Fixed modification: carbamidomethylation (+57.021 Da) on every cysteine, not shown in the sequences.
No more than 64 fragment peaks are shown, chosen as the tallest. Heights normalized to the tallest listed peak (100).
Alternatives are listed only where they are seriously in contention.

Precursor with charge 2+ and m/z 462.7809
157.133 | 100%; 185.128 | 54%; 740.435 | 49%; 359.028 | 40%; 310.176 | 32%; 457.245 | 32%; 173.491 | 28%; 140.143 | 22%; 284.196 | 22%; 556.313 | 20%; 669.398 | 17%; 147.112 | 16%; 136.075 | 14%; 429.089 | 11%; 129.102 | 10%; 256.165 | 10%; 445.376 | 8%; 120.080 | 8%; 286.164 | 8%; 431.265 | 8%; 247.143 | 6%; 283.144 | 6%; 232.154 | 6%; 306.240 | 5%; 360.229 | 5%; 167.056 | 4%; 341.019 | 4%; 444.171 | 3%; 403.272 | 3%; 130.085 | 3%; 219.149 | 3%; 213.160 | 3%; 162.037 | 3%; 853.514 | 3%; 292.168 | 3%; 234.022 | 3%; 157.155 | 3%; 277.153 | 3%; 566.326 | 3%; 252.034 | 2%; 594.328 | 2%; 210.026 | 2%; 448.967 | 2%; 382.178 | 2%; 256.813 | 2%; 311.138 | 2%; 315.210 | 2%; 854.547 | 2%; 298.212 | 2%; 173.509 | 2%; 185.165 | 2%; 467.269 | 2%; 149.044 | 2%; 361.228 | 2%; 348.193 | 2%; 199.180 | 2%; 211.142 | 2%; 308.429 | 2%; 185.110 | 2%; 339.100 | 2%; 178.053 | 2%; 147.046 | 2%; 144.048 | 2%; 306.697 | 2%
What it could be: {"ALALVFYK": "near certain"}
Mods: none
Elemental formula: C47H73N9O10
Precursor mass error: -0.9 ppm
Intensity explained: 68%
Protein match: T-lymphocyte surface antigen Ly-9 (Ly9, Q01965)
Organism: Mus musculus
Precursor neutral mass: 923.547 Da
What each peak is: {"120.080": "F immonium", "129.102": "y1-H2O", "130.085": "y1-NH3", "136.075": "Y immonium", "147.112": "y1", "157.133": "a2", "185.128": "b2", "185.165": "int LV-CO", "213.160": "int LV", "219.149": "int VF-CO", "247.143": "int VF", "256.165": "b3", "283.144": "int FY-CO", "284.196": "int ALV", "298.212": "int LAL", "310.176": "y2", "311.138": "int FY", "360.229": "int LVF", "431.265": "int ALVF", "457.245": "y3", "556.313": "y4", "669.398": "y5", "740.435": "y6", "853.514": "y7"}

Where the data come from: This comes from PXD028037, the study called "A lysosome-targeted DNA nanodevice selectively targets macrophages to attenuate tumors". Origin (species): Mus musculus. Peptides were produced with trypsin as the protease. Recorded with HCD fragmentation (instrument: Orbitrap Fusion Lumos).